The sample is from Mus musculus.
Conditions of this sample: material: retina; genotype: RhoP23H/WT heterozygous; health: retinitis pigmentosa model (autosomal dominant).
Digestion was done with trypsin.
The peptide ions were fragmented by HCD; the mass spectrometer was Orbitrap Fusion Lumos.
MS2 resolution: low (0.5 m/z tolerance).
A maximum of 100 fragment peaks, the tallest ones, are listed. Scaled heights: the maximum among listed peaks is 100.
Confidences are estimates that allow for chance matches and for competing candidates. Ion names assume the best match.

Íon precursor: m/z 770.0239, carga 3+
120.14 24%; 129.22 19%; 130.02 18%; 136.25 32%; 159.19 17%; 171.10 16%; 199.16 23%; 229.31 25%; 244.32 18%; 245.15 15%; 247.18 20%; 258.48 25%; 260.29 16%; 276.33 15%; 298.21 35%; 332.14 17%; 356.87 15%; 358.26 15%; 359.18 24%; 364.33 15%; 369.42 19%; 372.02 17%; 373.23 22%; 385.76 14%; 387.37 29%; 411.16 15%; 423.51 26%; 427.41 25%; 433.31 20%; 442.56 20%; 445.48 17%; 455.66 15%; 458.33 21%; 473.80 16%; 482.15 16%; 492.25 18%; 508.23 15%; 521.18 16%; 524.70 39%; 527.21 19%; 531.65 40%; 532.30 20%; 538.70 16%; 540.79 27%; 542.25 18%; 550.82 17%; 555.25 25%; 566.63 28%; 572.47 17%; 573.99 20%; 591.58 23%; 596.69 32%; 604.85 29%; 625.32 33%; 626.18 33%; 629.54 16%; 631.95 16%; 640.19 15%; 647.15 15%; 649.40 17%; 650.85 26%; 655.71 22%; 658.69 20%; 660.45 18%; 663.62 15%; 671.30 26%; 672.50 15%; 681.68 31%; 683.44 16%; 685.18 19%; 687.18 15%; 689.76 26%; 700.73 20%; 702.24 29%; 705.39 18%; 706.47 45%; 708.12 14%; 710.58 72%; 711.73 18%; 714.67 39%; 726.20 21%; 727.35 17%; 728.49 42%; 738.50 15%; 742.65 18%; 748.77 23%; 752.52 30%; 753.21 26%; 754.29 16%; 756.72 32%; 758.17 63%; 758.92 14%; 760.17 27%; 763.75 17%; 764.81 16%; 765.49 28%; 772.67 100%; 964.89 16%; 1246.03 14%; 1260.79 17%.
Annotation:
mz,ion
276.33,y2 +EK
423.51,y3 +M[Oxidation]
524.70,y4 +T
625.32,y5 +T
772.67,y6 +F
244.32,b2 +WG
572.47,b6
596.69,b11++
640.19,b12++ +S
681.68,b13-H2O++
120.14,F immonium
136.25,Y immonium
Matches:
  WGEAGAEYVVESTGVFTTM[Oxidation]EK selected as M+1 - toss-up
Observed mass: 2307.050 Da (M+1 peak)